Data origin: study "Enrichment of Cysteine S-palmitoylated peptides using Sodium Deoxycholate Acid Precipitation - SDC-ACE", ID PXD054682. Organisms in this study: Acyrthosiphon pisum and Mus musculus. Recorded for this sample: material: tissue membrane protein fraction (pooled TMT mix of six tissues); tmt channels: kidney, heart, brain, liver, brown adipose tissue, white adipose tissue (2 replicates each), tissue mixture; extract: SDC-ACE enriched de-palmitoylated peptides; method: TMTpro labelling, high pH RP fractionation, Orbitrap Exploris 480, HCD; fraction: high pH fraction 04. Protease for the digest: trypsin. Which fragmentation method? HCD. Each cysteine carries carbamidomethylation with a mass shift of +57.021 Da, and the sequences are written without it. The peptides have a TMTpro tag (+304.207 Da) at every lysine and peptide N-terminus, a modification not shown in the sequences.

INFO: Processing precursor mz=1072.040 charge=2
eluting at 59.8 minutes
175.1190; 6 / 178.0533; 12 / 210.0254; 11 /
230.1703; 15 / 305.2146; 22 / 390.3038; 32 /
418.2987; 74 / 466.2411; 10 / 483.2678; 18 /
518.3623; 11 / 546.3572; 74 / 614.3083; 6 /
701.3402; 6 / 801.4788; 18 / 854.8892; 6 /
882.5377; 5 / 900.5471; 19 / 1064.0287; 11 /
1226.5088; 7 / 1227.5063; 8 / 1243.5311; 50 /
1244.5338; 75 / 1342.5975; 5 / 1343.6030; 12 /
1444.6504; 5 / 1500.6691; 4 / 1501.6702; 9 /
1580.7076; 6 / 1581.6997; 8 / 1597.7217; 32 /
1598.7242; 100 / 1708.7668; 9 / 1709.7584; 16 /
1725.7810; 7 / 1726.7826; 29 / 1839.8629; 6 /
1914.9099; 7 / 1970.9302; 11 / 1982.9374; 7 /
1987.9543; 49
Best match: IQPGTVPGCNNSMPGGPR - 0.99
Modifications: only the fixed ones; Theoretical neutral mass: 2142.0635 Da; Matched intensity: 65%; Bonds covered: 9 of 17; Source protein: Phospholipid phosphatase-related protein type 4 (Plppr4, Q7TME0); Residues: 506-523; Protein's organism: Mus musculus; Stretches of unproven order: G4-T5, P7-N11, P14-P17
Fragment assignments:
175.1190; 6 = y(1) / 178.0533; 12 = ? / 210.0254; 11 = ? /
230.1703; 15 = ? / 305.2146; 22 = tag ion / 390.3038; 32 = a(1) /
418.2987; 74 = b(1) / 466.2411; 10 = y(5)-NH3 / 483.2678; 18 = y(5) /
518.3623; 11 = a(2) / 546.3572; 74 = b(2) / 614.3083; 6 = y(6) /
701.3402; 6 = y(7) / 801.4788; 18 = b(5) / 854.8892; 6 = ? /
882.5377; 5 = b(6)-H2O / 900.5471; 19 = b(6) / 1064.0287; 11 = ? /
1226.5088; 7 = y(12)-NH3 / 1227.5063; 8 = y(12)-NH3 M+1 / 1243.5311; 50 = y(12) /
1244.5338; 75 = y(12) M+1 / 1342.5975; 5 = y(13) / 1343.6030; 12 = ? /
1444.6504; 5 = ? / 1500.6691; 4 = y(15) / 1501.6702; 9 = ? /
1580.7076; 6 = y(16)-NH3 / 1581.6997; 8 = y(16)-NH3 M+1 / 1597.7217; 32 = y(16) /
1598.7242; 100 = ? / 1708.7668; 9 = y(17)-NH3 / 1709.7584; 16 = y(17)-NH3 M+1 /
1725.7810; 7 = y(17) / 1726.7826; 29 = ? / 1839.8629; 6 = ? /
1914.9099; 7 = ? / 1970.9302; 11 = ? / 1982.9374; 7 = ? /
1987.9543; 49 = ?